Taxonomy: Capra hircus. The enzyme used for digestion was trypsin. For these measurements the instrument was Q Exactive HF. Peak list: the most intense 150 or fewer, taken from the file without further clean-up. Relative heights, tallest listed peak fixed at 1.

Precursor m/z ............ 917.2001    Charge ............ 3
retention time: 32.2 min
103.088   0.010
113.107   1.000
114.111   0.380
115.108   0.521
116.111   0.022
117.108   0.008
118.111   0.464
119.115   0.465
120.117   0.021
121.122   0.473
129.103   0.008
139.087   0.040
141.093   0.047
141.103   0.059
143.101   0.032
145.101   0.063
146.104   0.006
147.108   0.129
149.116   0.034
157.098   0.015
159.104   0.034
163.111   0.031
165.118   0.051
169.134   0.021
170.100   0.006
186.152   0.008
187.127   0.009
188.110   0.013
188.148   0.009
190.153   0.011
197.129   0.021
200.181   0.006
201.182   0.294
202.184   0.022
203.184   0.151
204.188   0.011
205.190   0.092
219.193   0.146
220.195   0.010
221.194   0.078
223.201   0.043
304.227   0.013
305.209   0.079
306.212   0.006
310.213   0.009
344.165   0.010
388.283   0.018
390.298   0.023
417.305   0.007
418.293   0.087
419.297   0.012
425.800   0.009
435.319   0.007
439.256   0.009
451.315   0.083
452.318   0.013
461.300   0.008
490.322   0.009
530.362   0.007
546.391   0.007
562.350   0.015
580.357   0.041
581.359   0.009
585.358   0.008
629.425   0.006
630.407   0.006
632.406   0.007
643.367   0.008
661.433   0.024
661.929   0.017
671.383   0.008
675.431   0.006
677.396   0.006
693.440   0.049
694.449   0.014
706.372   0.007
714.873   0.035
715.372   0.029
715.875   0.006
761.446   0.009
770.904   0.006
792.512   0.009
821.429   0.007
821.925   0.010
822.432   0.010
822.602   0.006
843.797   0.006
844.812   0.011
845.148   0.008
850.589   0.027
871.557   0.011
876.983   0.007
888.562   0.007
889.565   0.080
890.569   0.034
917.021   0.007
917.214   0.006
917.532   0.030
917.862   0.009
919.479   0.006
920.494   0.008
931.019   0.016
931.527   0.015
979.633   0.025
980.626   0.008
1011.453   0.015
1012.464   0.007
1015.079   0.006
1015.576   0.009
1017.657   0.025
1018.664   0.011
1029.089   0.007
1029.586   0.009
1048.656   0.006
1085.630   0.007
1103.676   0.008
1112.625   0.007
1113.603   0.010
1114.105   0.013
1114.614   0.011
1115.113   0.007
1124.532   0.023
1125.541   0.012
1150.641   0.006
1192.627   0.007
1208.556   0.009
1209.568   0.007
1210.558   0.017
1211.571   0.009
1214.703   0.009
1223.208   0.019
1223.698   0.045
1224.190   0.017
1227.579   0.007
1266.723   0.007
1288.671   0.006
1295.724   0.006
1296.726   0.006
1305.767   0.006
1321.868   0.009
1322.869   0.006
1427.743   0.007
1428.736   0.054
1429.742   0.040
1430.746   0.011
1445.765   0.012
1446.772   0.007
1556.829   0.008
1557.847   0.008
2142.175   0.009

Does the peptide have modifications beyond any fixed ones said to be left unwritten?
Yes. Modification(s): an iTRAQ 8-plex tag on the N-terminus, an iTRAQ 8-plex tag on K2, carbamidomethylation on C4, carbamidomethylation on C5, an iTRAQ 8-plex tag on K7 and an iTRAQ 8-plex tag on K12.

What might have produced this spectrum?
(itraq8)-LK(itraq8)EC(cam)C(cam)DK(itraq8)PLLEK(itraq8)
Confidence in the match: firm, 98%

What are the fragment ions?
  113.107 reporter
  114.111 reporter
  115.108 reporter
  116.111 reporter
  117.108 reporter
  118.111 reporter
  119.115 reporter
  120.117 reporter
  121.122 reporter
  305.209 tag ion
  306.212 tag ion iso1
  390.298 a1+
  418.293 b1+
  419.297 b1+ iso1
  425.800 b2++
  451.315 y1+
  452.318 y1+ iso1
  490.322 b3++
  562.350 y2-H2O+
  580.357 y2+
  581.359 y2+ iso1
  675.431 y3-H2O+
  693.440 y3+
  694.449 y3+ iso1
  822.602 a2+
  850.589 b2+
  876.983 y9-H2O++
  979.633 b3+
  1029.089 b9++
  1029.586 b9++ iso1
  1085.630 b10++

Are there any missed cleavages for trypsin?
Cleavage did not occur after K2; the total is 1.

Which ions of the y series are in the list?
y1, y2 and y3.